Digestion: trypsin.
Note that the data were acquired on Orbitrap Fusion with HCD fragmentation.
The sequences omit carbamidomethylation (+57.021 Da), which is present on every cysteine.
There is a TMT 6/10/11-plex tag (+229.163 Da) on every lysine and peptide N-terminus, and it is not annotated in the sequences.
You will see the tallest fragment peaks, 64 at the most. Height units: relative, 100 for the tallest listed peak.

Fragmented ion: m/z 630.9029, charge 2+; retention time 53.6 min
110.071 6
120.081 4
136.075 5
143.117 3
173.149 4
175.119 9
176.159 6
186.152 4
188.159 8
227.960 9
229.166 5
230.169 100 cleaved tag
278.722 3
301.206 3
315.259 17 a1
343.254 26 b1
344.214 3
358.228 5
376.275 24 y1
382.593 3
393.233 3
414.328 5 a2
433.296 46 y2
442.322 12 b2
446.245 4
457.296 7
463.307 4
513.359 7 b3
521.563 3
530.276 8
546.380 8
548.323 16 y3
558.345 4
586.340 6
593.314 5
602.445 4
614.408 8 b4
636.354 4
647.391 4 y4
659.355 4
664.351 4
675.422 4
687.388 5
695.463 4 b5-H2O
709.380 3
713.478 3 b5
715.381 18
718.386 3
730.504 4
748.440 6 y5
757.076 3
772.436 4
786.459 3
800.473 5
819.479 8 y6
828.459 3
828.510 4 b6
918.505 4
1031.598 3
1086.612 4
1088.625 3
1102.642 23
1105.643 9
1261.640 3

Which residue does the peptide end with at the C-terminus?
Lysine (K)

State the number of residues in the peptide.
It contains 8 residues.

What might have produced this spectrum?
LVATVDGK [99%]

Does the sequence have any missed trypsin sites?
None.